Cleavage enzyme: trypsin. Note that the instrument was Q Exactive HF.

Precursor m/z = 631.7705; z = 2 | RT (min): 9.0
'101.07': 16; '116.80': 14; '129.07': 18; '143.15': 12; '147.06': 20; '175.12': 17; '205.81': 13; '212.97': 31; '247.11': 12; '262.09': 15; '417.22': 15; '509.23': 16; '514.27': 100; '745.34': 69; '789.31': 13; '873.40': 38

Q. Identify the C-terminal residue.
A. Residue: arginine (R).

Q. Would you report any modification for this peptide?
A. Yes, list propionamide on C4 and propionamide on C7.

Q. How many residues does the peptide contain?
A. Residue count: 11.

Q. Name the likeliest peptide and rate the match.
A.
1. GASC[+71.0371]QGC[+71.0371]PNQR | 99%

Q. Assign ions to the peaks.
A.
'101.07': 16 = a2; '116.80': 14 = ?; '129.07': 18 = b2; '143.15': 12 = ?; '147.06': 20 = ?; '175.12': 17 = y1; '205.81': 13 = ?; '212.97': 31 = ?; '247.11': 12 = ?; '262.09': 15 = int. SC[+71.0371]; '417.22': 15 = y3; '509.23': 16 = ?; '514.27': 100 = y4; '745.34': 69 = y6; '789.31': 13 = ?; '873.40': 38 = y7

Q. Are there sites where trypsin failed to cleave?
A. There are none.

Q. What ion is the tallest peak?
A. The ion y4 accounts for m/z 514.27: the last 4 residues (PNQR), charge 1+.

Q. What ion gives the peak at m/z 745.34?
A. Ion: y6. m/z: 745.34. Corresponds to the last 6 residues (GCPNQR), charge 1+.